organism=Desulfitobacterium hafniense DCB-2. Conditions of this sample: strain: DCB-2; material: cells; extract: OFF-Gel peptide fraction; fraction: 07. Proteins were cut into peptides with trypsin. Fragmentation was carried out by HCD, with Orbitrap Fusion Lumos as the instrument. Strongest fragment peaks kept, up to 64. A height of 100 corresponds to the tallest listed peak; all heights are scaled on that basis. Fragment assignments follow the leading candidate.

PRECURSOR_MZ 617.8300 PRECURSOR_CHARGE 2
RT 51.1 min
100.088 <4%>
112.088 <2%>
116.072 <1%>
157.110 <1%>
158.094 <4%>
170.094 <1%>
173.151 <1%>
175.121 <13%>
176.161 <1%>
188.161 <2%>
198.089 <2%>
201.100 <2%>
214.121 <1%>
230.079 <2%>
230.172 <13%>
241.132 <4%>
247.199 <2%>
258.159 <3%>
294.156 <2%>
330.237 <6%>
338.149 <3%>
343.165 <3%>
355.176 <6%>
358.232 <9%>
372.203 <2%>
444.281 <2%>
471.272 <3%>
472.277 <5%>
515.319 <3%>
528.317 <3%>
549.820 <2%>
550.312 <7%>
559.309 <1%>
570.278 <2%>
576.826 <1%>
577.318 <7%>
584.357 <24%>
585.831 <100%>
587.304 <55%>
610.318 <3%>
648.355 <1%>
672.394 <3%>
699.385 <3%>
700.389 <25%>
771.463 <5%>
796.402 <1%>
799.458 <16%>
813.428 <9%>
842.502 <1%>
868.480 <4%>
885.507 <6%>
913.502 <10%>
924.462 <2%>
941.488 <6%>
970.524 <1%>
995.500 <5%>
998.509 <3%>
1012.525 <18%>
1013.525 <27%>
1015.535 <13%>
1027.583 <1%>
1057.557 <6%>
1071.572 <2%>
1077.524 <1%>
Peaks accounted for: 175.121 is y1, 648.355 is y5, 358.232 is b1, 472.277 is b2, 587.304 is b3, 700.389 is b4, 799.458 is b5, 913.502 is b6, 157.110 is y1-H2O, 158.094 is y1-NH3, 258.159 is y2-CH4SO, 372.203 is y3-CH4SO, 471.272 is y4-CH4SO, 584.357 is y5-CH4SO, 699.385 is y6-CH4SO, 813.428 is y7-CH4SO, 570.278 is b3-NH3, 330.237 is a1, 444.281 is a2, 559.309 is a3, 672.394 is a4, 771.463 is a5, 885.507 is a6, 585.831 is precursor-CH4SO(2+), 343.165 is internal-NDI, 112.088 is immonium R-NH3, 230.172 is intact tag
Best candidate: [TMT6plex]-QNDIVNM[Oxidation]R, secure, 99%
Calculated mass: 1233.6339 Da
Mass error: +9.4 ppm
Share of listed intensity explained: 68%
Cleavages seen: 7 of 7
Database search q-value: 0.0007
Neutral mass: 1233.645 Da